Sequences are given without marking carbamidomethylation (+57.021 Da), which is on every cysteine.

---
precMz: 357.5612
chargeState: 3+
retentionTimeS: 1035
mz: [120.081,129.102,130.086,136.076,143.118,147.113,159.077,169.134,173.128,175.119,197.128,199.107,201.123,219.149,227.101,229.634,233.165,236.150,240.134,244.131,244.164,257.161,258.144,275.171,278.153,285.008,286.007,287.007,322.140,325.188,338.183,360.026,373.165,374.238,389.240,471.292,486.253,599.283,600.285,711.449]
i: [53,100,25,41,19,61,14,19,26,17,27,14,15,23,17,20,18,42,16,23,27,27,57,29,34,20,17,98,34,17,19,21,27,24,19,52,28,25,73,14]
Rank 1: LFVSHIVKK
Confidence: 0.90
Mods: none | Formula: C52H87N13O11 | Precursor mass error: -2.8 ppm | Explained intensity: 22% | Organism: Mus musculus | Order not fixed by the main ion series: L1-V3, S4-K8
Annotated peaks: 129.102 y1-H2O, 147.113 y1, 120.081 F immonium, 130.086 y1-NH3, 233.165 a2, 711.449 y6

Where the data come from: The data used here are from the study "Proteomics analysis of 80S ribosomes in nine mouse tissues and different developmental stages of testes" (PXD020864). The sample was prepared from Mus musculus. Recorded for this sample: material: kidney; time: adult; extract: 80S ribosome (monosome) proteins. The protease here was trypsin. MS instrument: Orbitrap Fusion Lumos | fragmentation: HCD.